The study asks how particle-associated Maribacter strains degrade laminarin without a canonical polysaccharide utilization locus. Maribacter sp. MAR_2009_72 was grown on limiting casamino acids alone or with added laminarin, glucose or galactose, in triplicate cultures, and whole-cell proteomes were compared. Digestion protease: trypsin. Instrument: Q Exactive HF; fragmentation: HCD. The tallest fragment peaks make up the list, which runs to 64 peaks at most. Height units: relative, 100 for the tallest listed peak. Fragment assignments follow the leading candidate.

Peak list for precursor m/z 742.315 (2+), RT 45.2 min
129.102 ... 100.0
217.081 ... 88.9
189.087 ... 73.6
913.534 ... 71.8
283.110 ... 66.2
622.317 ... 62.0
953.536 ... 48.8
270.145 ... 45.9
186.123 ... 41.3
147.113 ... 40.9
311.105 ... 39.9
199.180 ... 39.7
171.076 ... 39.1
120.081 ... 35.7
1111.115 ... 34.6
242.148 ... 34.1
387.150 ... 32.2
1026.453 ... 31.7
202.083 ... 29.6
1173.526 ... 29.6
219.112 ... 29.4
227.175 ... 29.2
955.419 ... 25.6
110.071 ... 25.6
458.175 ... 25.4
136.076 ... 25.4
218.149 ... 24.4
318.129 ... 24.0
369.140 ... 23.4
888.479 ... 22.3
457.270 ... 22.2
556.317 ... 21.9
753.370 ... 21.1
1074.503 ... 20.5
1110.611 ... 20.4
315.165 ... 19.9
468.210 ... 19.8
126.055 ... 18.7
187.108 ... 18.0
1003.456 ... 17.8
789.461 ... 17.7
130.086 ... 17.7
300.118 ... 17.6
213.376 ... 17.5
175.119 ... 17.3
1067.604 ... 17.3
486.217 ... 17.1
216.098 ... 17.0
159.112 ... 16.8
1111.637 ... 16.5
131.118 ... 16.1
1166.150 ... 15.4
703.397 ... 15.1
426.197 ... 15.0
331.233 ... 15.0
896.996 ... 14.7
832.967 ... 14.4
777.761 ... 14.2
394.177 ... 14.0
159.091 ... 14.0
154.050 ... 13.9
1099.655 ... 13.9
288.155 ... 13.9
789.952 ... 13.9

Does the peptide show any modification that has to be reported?
Modified: yes (oxidation on M1).

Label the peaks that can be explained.
m/z 147.113: y1
m/z 622.317: y6
m/z 955.419: y9
m/z 1026.453: y10
m/z 1173.526: y11
m/z 311.105: b2
m/z 458.175: b3
m/z 129.102: y1-H2O
m/z 130.086: y1-NH3
m/z 186.123: y2-H2O
m/z 187.108: y2-NH3
m/z 394.177: b3-CH4SO
m/z 283.110: a2
m/z 120.081: imm F
m/z 136.076: imm Y

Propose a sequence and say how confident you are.
M(+15.99)YFASDMPGTYGK
Probability: 99%

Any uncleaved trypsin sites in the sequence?
It has none.

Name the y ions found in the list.
y1, y6, y9, y10 and y11.